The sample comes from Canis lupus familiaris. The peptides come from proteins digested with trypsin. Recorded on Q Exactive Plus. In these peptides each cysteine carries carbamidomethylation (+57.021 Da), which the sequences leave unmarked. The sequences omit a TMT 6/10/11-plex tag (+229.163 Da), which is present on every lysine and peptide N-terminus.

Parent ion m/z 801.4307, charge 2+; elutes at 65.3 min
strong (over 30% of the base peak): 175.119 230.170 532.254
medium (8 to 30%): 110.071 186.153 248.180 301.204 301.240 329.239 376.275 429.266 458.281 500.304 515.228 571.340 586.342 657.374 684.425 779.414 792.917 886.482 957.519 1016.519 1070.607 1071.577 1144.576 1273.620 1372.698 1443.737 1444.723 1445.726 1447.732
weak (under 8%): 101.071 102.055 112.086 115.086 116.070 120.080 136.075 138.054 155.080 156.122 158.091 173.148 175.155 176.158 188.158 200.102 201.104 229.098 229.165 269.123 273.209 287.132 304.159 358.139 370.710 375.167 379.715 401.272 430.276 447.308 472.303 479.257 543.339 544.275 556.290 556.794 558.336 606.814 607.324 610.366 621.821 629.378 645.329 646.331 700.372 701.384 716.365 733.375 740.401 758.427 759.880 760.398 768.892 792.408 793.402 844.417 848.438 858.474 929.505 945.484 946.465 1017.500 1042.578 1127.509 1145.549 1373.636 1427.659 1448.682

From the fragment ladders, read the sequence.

Given a precursor m/z of 801.4307 and a charge of 2+, the neutral mass equals 1600.847 Da.

We read the y series from the C-terminus, starting from water plus a proton (19.018):
y1 175.119: +156.101 = R
y2 304.159: +129.040 = E
y4 532.254: +228.095 = a gap that fits D + L/I, or E + V, or M + P, or N + N (order open)
y5 645.329: +113.075 = L/I
y6 716.365: +71.036 = A
y8 945.484: +229.119 = a gap that fits Q + T (order open)
y9 1016.519: +71.035 = A
y10 1144.576: +128.057 = Q
y11 1273.620: +129.044 = E
Spacing between the final y ion and MH+: 328.23 = V with the terminal +229.16

The b-ion series, read from the N-terminus, with a start of 1.007 (one proton):
b1 329.239: +328.232 = V with the terminal +229.16
b2 458.281: +129.042 = E
b3 586.342: +128.061 = Q
b4 657.374: +71.032 = A
b5 758.427: +101.053 = T
b6 886.482: +128.055 = Q
b7 957.519: +71.037 = A
b8 1070.607: +113.088 = L/I

Putting the steps together: VEQATQAL{228.095}ER. This is not a full sequence. Mass does not tell L from I, so L stands for either.

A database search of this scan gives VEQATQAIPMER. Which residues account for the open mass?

228.095: PM, 228.093 by calculation
Peptide mass: 1600.845 Da (calculated).

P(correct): 99%
Marked peaks:
- 101.071: imm. Q
- 102.055: imm. E
- 112.086: imm. R-NH3
- 158.091: y1-NH3
- 175.119: y1
- 230.170: cleaved tag
- 287.132: y2-NH3
- 301.240: a1
- 304.159: y2
- 329.239: b1
- 458.281: b2
- 515.228: y4-NH3
- 532.254: y4
- 558.336: a3
- 586.342: b3
- 629.378: a4
- 645.329: y5
- 657.374: b4
- 716.365: y6
- 758.427: b5
- 792.917: precursor-NH3^2+
- 886.482: b6
- 945.484: y8
- 957.519: b7
- 1016.519: y9
- 1070.607: b8
- 1144.576: y10
- 1273.620: y11